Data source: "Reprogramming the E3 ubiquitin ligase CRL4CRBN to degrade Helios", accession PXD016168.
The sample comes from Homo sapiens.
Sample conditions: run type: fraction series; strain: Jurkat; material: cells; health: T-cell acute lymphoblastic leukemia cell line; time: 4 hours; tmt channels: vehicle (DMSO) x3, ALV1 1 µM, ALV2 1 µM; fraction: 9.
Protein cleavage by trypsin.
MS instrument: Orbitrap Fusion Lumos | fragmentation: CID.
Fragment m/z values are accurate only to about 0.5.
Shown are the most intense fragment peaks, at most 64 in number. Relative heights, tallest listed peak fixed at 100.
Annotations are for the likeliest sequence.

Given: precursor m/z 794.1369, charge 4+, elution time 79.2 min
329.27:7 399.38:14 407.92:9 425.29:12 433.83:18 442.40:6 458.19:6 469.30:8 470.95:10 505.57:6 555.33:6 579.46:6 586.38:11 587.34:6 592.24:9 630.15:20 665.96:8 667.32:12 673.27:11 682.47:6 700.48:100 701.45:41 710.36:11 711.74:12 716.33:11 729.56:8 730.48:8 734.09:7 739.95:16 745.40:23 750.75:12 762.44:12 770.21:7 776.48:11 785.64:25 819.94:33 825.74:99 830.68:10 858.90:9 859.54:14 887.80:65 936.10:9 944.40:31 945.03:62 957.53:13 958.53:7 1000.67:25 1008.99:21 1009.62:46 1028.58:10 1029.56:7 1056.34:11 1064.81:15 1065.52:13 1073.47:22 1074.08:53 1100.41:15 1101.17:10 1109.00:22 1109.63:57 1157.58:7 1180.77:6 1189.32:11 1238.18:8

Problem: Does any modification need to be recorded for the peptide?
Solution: Yes. Modification entry: a TMT 6/10/11-plex tag on the N-terminus, carbamidomethylation on C7, carbamidomethylation on C14 and carbamidomethylation on C18.

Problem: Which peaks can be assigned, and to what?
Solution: 700.48: b5, 825.74: y21^3, 887.80: y15^2, 701.45: b5 isotope, 944.40: y16^2, 1109.00: y19^2, 1073.47: y18^2, 1008.99: y17^2, 630.15: y16^3, 739.95: y19^3, 957.53: b7, 673.27: y17^3, 716.33: y18^3, 586.38: b4, 1189.32: y20^2, 1028.58: b8, 830.68: y13^2, 858.90: y14^2, 592.24: y15^3, 1157.58: b9, 1029.56: b8 isotope, 958.53: b7 isotope, 329.27: b1, 682.47: b5-18, 442.40: b2, 579.46: b9^2

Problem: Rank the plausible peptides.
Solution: (tmt)-VIGSNPC(cam)AEENGGC(cam)SHLC(cam)LYRPQGLR
Reliability: 0.99

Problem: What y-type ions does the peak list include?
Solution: y13, y14, y15, y16, y17, y18, y19, y20 and y21.

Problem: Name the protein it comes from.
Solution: Low-density lipoprotein receptor-related protein 6 (LRP6, O75581), residues 586 to 611.

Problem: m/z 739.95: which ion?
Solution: That's y19^3 at m/z 739.95, in other words the last 19 residues (AEENGGCSHLCLYRPQGLR), charge 3+.